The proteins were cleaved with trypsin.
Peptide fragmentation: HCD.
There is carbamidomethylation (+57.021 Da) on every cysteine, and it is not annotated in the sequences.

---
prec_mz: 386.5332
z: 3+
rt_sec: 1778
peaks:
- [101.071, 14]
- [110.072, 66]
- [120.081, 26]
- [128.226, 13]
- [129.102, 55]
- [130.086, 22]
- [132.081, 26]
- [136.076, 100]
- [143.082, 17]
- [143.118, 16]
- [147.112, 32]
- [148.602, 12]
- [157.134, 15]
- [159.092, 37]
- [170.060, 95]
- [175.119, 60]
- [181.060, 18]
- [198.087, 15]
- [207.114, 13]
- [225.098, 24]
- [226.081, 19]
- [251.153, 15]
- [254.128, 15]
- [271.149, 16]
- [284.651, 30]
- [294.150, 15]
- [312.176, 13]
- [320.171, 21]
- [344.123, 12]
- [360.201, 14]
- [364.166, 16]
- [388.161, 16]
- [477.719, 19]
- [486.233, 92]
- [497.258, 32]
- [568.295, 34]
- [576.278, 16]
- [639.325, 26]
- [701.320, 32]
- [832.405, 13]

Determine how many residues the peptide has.
A total of 10 residues.

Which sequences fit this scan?
QNYIAAGQHR (high)

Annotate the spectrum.
101.071 -> a1+, 110.072 -> imm. H, 136.076 -> imm. Y, 143.082 -> internal AA, 175.119 -> y1+, 225.098 -> b2-H2O+, 226.081 -> b2-NH3+, 284.651 -> y5++, 312.176 -> y2+, 320.171 -> y6++, 388.161 -> b3-H2O+, 497.258 -> y4+, 568.295 -> y5+, 639.325 -> y6+, 701.320 -> b7-NH3+

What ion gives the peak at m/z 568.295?
m/z 568.295, ion y5+, the last 5 residues (AGQHR), charge 1+.

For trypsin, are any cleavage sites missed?
No missed sites.